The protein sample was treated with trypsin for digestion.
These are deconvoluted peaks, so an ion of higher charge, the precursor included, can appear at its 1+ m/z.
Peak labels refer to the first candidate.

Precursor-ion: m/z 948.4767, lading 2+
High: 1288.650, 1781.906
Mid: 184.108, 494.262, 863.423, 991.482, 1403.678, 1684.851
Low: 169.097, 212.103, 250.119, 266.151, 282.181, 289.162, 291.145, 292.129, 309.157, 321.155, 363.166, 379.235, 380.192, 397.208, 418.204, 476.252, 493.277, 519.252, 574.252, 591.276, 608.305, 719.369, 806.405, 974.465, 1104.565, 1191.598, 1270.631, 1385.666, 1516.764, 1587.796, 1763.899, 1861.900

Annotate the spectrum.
{"y3": 289.162, "y4": 418.204, "y5": 519.252, "y7": 719.369, "y8": 806.405, "y9": 863.423, "y10": 991.482, "y11": 1104.565, "y12": 1191.598, "y13": 1288.650, "y14": 1403.678, "y15": 1516.764, "y16": 1587.796, "y17": 1684.851, "y18": 1781.906, "b2": 212.103, "b3": 309.157, "b4": 380.192, "b5": 493.277, "b6": 608.305, "y13-H2O": 1270.631, "y14-H2O": 1385.666, "y18-H2O": 1763.899, "b3-H2O": 291.145, "b3-NH3": 292.129, "b4-NH3": 363.166, "b5-NH3": 476.252, "b6-NH3": 591.276, "a2": 184.108, "internal PA": 169.097, "internal PPA": 266.151, "internal PAL": 282.181, "internal PPAL": 379.235, "internal PALD": 397.208, "internal PPALD": 494.262}

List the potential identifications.
NPPALDPSLQGSSLTEGGR - 99%

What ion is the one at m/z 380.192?
That's b4 at m/z 380.192, in other words the first 4 residues (NPPA), charge 1+.

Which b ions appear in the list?
b2, b3, b4, b5 and b6.

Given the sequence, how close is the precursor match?
Computed m/z 948.4765, giving +0.2 ppm error.